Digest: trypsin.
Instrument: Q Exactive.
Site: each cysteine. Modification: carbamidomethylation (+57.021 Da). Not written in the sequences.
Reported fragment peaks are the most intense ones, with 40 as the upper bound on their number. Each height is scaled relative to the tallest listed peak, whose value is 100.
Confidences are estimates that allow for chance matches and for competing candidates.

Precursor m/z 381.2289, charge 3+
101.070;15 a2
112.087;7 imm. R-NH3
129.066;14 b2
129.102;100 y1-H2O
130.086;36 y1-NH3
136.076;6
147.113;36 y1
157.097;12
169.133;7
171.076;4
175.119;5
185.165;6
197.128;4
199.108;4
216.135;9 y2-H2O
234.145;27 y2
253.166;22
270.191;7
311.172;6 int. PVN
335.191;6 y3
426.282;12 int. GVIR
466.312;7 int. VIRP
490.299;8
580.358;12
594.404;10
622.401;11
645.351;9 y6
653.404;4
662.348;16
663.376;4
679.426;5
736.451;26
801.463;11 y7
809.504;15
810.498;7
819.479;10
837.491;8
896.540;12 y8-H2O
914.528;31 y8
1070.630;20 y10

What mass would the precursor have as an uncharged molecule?
The neutral mass is 1140.665 Da, from (m/z − 1.00728) × 3.

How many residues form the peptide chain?
It contains 11 residues.

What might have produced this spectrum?
AGVIRPVNTSK [0.99]